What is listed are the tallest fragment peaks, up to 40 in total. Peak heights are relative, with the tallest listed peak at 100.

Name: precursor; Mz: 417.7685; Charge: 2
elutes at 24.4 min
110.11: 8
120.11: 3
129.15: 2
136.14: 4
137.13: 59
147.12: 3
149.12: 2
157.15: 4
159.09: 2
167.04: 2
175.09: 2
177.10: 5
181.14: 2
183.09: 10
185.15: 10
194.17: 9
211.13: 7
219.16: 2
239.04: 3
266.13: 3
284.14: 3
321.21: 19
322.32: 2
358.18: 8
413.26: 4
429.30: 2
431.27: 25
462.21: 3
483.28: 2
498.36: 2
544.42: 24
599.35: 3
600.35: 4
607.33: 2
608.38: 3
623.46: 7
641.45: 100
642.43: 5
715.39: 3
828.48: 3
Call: GK[Label:13C(6)15N(2)]PLFVR[Label:13C(6)15N(4)] (99%)
PTMs: a heavy SILAC label on K2 and a heavy SILAC label on R7; Theoretical neutral mass: 833.5242 Da; Share of listed intensity explained: 59%; Backbone bonds with an ion: 5 of 6; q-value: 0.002; Order taken from the database: G1-K2
Interpreted peaks:
110.11: 8 = ?
120.11: 3 = F immonium
129.15: 2 = ?
136.14: 4 = ?
137.13: 59 = ?
147.12: 3 = ?
149.12: 2 = ?
157.15: 4 = ?
159.09: 2 = ?
167.04: 2 = ?
175.09: 2 = ?
177.10: 5 = b_2-NH3
181.14: 2 = ?
183.09: 10 = ?
185.15: 10 = y_1
194.17: 9 = b_2
211.13: 7 = ?
219.16: 2 = ?
239.04: 3 = ?
266.13: 3 = y_2-H2O
284.14: 3 = y_2
321.21: 19 = y_5++
322.32: 2 = ?
358.18: 8 = ?
413.26: 4 = y_3-H2O
429.30: 2 = ?
431.27: 25 = y_3
462.21: 3 = ?
483.28: 2 = ?
498.36: 2 = ?
544.42: 24 = y_4
599.35: 3 = ?
600.35: 4 = ?
607.33: 2 = ?
608.38: 3 = ?
623.46: 7 = y_5-H2O
641.45: 100 = y_5
642.43: 5 = y_5 iso1
715.39: 3 = ?
828.48: 3 = ?

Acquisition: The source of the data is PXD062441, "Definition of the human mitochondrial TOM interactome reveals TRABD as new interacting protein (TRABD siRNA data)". In terms of species, the sample is from Homo sapiens. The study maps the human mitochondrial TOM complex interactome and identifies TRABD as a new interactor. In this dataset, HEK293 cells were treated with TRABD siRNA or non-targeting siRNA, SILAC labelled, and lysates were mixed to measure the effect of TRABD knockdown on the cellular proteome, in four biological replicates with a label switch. Proteins were digested with trypsin. For these measurements the instrument was Orbitrap Ascend and fragmentation was done by HCD. Fragments were measured at unit resolution, so match them within 0.5 m/z.